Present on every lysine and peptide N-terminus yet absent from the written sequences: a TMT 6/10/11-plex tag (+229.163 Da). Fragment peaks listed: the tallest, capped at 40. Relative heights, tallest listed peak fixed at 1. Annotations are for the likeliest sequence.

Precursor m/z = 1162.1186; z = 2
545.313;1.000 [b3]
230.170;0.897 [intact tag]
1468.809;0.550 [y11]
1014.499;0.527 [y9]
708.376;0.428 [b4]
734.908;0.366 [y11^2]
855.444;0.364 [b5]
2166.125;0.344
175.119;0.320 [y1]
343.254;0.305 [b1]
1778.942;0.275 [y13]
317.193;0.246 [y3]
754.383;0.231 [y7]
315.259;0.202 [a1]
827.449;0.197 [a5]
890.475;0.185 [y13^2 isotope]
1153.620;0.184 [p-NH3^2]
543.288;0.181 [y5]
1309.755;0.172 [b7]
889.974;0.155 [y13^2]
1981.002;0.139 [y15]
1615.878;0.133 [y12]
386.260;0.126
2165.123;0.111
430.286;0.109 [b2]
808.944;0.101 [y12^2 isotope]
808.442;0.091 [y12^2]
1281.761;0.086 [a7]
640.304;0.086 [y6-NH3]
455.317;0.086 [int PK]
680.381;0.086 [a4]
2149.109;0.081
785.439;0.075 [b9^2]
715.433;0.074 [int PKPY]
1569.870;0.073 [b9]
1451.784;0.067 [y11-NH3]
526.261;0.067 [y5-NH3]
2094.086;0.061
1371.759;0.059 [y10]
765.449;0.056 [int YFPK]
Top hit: LSDYFPKPYPNPEAAR
Conf.: confident
Alternative assignments: none close
Error: -8.1 ppm | Taxon: Equus caballus | Neutral mass: 2322.223 Da | Order not fixed by the main ion series: P8-Y9, P10-N11, P12-E13

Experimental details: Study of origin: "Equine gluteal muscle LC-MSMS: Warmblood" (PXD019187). Source organism: Equus caballus. The sample: strain: Warmblood; material: gluteus medius muscle; mixed groups: myofibrillar myopathy and control horses in one TMT10 set; extract: RIPA buffer protein extract, tryptic peptides. Protease used: trypsin. The measurements were made on Q Exactive HF.